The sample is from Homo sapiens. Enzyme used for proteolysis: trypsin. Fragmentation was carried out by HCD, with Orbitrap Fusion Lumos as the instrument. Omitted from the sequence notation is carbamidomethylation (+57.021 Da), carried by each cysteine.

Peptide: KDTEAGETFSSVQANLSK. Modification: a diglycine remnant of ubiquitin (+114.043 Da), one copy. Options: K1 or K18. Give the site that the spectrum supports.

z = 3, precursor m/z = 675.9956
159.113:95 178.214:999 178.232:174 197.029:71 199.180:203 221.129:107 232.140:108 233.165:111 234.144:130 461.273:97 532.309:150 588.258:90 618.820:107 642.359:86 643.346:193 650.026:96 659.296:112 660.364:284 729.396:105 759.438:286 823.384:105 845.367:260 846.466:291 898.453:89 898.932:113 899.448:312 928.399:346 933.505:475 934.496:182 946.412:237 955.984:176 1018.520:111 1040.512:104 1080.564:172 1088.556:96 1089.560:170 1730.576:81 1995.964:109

It sits on K1: K(+114.04)DTEAGETFSSVQANLSK. y7 at 759.438, y8 at 846.466 and y9 at 933.505 will fit K1 but will not fit K18.

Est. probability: 0.99
Ions assigned:
- 234.144: y2
- 461.273: y4
- 532.309: y5
- 588.258: b4
- 642.359: y6-18
- 643.346: y6-17
- 659.296: b5
- 660.364: y6
- 759.438: y7
- 845.367: b7
- 846.466: y8
- 928.399: b8-18
- 933.505: y9
- 946.412: b8
- 1080.564: y10